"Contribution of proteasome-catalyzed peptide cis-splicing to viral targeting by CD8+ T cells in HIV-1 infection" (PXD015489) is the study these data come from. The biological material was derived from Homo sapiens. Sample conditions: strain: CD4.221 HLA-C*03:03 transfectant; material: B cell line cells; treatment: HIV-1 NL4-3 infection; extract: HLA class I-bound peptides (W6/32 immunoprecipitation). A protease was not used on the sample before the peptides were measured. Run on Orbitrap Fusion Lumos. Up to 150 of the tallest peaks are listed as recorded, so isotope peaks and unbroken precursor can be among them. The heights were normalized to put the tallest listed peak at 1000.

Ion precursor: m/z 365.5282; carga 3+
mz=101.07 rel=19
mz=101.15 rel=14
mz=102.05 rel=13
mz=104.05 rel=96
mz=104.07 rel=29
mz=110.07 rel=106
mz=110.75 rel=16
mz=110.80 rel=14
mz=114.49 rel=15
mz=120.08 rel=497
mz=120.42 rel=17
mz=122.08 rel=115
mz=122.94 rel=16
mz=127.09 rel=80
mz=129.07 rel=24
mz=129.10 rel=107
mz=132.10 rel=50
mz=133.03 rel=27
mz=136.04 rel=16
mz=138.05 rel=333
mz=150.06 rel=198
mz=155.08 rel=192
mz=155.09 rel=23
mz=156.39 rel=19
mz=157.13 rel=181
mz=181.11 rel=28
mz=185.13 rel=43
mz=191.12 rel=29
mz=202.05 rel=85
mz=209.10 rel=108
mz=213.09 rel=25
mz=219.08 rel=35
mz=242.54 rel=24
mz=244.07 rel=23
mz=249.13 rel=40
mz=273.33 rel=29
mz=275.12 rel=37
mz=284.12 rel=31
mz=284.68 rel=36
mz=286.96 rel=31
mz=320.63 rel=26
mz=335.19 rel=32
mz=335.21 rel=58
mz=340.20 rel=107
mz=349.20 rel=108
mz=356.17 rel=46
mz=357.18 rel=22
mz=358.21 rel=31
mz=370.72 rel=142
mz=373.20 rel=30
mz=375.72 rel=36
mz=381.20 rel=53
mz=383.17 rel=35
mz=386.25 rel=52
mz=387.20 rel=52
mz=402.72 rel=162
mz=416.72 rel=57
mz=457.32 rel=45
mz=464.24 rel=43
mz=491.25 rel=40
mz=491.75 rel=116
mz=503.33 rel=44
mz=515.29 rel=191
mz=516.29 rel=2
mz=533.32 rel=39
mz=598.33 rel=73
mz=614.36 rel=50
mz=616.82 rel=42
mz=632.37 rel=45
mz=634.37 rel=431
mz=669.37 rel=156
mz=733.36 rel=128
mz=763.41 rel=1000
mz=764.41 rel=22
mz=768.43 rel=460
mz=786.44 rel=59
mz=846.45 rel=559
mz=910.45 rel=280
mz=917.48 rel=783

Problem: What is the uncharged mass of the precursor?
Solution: A neutral mass of 1093.563 Da follows from (m/z − 1.00728) × 3.

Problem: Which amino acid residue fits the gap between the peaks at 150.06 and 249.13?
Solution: They sit 99.07 apart, and that matches valine (V) (residue mass 99.07).

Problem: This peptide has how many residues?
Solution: Length: 9 residues.

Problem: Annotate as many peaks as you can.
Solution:
y6: 763.41
y8-CH4SO: 917.48
b7: 846.45
y5: 634.37
y7: 910.45
y1: 150.06
internal ETRK: 515.29
a2: 157.13
Imm-M: 104.05
internal TRK: 386.25
internal ETR: 387.20
b2: 185.13
y2: 249.13
y8²⁺: 491.25
y4: 533.32
y6-H2O²⁺: 373.20
y6 13C: 764.41
Imm-E: 102.05
internal ETRK 13C: 516.29

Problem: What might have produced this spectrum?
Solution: LAM(+15.99)ETRKVM
Reliability: very high, 99%
Next best: -